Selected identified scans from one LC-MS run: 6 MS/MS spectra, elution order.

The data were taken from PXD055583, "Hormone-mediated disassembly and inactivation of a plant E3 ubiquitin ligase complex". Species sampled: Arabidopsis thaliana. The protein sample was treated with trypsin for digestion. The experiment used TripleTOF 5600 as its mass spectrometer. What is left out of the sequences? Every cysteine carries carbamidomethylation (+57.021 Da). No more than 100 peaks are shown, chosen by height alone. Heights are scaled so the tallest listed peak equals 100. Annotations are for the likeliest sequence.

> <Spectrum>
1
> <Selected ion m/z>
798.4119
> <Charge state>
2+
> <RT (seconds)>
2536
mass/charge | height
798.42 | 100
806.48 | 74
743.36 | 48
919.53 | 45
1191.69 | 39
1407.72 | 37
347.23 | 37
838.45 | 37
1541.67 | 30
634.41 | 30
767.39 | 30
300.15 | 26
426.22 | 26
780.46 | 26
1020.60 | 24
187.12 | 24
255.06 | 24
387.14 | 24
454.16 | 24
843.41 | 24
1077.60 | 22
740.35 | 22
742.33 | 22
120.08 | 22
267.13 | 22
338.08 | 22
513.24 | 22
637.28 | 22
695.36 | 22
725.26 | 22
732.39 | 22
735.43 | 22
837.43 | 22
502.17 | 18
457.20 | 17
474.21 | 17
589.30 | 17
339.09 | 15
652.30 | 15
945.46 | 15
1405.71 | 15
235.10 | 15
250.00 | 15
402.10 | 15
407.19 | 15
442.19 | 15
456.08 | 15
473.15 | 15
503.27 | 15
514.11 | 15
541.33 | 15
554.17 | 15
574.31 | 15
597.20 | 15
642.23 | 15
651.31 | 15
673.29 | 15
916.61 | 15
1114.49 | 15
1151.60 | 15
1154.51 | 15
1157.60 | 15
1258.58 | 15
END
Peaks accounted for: y3 at 347.23; b4-H2O at 387.14; b5-NH3 at 502.17; y14-H2O++ at 695.36; y7 at 735.43; y8 at 806.48; y9 at 919.53; y10 at 1020.60; y11 at 1077.60; y14 at 1407.72
Interpretation: STSENGTLATSTVVTK - high, 90%
Modifications: none
Formula: C65H114N18O28
Observed mass: 1594.809 Da

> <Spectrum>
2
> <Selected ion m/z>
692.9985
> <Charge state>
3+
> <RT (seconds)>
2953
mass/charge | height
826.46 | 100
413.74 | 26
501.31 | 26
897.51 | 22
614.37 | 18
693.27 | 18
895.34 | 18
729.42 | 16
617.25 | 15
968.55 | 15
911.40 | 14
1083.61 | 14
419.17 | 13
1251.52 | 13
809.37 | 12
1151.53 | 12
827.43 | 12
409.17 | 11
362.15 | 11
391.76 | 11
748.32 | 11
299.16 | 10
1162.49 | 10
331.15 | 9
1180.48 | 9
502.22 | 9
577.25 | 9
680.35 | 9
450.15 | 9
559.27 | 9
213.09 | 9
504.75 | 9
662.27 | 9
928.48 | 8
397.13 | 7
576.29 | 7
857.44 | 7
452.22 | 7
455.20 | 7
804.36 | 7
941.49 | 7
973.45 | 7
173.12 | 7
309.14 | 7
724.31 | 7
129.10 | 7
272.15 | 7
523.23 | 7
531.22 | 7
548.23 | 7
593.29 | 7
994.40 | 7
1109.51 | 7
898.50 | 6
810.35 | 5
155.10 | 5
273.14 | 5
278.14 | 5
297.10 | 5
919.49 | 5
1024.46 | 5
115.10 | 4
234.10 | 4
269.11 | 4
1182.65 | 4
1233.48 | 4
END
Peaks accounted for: y1-H2O at 129.10; y8++ at 413.74; y5 at 501.31; b13-H2O++ at 617.25; y7 at 729.42; b8 at 748.32; y8 at 826.46; b9 at 895.34; y9 at 897.51; y10 at 968.55; b12-H2O at 1162.49; b12 at 1180.48; y12 at 1182.65; b13 at 1251.52
Interpretation: SKDDSGTGM(+15.99)VDAAPDIGPTVK - high, 90%
Modifications: oxidation on M9
Formula: C85H141N23O35S
Observed mass: 2075.974 Da

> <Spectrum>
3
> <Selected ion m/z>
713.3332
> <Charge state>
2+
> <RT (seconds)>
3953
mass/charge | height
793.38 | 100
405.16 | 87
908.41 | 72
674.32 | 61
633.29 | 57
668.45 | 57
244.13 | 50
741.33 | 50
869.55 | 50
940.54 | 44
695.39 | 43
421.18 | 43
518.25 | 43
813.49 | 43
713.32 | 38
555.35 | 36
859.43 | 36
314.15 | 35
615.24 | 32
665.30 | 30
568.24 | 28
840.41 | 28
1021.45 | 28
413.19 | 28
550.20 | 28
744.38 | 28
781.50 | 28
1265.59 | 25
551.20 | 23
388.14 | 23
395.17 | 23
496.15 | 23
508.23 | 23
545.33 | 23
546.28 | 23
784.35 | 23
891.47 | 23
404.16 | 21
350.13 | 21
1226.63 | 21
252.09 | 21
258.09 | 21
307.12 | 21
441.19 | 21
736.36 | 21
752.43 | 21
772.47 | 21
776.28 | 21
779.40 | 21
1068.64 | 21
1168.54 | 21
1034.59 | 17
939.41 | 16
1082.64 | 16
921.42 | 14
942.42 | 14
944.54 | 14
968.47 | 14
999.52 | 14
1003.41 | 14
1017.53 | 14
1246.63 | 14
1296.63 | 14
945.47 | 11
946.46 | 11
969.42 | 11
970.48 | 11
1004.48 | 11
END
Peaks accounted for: b2 at 258.09; y3-NH3 at 404.16; b3 at 405.16; y3 at 421.18; b4 at 518.25; y10++ at 633.29; p++ at 713.32; y6 at 793.38; y7 at 908.41; y9 at 1168.54; y10 at 1265.59
Interpretation: CPFIDPQFNCK - high, 95%
Modifications: only the fixed ones
Formula: C63H92N16O18S2
Observed mass: 1424.652 Da

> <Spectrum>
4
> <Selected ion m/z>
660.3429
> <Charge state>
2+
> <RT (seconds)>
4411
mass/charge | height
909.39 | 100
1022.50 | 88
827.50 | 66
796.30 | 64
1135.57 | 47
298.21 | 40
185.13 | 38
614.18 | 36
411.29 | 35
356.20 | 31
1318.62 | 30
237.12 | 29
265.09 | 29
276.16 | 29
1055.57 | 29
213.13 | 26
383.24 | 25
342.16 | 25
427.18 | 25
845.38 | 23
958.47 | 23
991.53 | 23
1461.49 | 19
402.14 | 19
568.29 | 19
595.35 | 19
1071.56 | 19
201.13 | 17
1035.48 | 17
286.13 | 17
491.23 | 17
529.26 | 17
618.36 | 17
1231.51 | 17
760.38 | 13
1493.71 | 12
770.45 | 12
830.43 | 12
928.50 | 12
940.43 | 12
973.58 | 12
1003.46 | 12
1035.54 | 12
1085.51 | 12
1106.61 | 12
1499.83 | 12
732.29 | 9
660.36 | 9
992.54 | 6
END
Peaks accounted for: b2 at 185.13; y2 at 276.16; b3 at 298.21; b4 at 411.29; y9++ at 568.29; y6 at 796.30; y7 at 909.39; y8-CH4SO at 958.47; y8 at 1022.50; y9 at 1135.57
Interpretation: ALLLLEEM(+15.99)DEK - very high, 99%
Modifications: oxidation on M8
Formula: C57H98N12O21S
Observed mass: 1318.671 Da

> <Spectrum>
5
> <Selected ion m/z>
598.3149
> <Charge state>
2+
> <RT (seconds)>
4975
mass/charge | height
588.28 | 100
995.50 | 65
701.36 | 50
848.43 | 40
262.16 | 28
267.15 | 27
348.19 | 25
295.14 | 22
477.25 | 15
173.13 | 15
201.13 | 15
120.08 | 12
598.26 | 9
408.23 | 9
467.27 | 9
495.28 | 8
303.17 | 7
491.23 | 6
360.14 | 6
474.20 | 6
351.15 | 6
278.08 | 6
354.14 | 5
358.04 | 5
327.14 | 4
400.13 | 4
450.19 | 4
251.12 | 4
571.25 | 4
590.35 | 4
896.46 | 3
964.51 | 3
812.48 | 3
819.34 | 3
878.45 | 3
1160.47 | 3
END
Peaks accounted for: imm(F) at 120.08; a2 at 173.13; b2 at 201.13; y2 at 262.16; int FF-CO at 267.15; int FF at 295.14; b3 at 348.19; int IFF at 408.23; y4-NH3 at 474.20; b4-H2O at 477.25; y4 at 491.23; y5-NH3 at 571.25; y5 at 588.28; y6 at 701.36; y7 at 848.43; y8 at 995.50
Interpretation: SIFFLPNDSR - very high, 99%
Modifications: none
Formula: C55H82N14O16
Observed mass: 1194.615 Da

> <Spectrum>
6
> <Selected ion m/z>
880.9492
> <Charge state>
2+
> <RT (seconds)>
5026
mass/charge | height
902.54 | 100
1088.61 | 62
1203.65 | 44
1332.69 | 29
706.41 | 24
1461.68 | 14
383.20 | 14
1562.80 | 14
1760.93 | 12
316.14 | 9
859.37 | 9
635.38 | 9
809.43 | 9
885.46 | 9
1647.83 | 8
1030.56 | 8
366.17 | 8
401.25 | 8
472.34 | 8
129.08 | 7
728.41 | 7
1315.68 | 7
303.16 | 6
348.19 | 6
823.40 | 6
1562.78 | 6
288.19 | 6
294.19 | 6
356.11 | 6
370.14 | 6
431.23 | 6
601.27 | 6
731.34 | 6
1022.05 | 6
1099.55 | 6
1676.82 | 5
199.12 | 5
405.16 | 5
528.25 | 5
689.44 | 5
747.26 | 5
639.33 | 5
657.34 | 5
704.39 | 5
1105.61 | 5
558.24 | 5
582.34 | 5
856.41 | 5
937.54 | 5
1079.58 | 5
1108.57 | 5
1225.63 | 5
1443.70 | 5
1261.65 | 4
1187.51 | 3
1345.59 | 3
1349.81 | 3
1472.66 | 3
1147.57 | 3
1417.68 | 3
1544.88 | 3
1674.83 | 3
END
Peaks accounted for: int YAL at 348.19; b5 at 558.24; y5 at 635.38; y6 at 706.41; y8 at 902.54; y10 at 1088.61; y11 at 1203.65; y12 at 1332.69; y13-H2O at 1443.70
Interpretation: IGEEEDGEPVAYALLR - high, 90%
Modifications: none
Formula: C77H121N19O28
Observed mass: 1759.884 Da